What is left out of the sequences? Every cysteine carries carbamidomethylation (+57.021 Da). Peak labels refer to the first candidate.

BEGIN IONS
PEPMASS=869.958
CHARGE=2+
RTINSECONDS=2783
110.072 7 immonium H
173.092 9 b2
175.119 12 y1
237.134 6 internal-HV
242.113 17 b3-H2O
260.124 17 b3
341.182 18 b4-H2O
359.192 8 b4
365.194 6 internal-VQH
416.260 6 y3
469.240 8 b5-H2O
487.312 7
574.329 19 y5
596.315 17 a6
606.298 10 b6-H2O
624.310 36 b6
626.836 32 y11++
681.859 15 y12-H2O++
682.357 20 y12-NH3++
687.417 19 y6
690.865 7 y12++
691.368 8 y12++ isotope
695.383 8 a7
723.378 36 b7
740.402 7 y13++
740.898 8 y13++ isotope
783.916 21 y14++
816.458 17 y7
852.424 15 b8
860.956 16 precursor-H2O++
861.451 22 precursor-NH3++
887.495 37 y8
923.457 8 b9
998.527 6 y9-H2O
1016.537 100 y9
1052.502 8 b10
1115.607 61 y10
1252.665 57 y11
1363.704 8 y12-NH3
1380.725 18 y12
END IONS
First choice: TASVQHVEAELSAQIR
How sure: 99%
Also possible: none found
Modified residues: none | Molecular formula: C73H123N23O26 | Theoretical neutral mass: 1737.9010 Da | Backbone bonds with an ion: 12 of 15 | Neutral mass: 1737.901 Da | Residues the ladder does not order: T1-A2, S12-A13, Q14-I15

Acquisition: Source organism: Homo sapiens. Tandem mass spectra were obtained by HCD.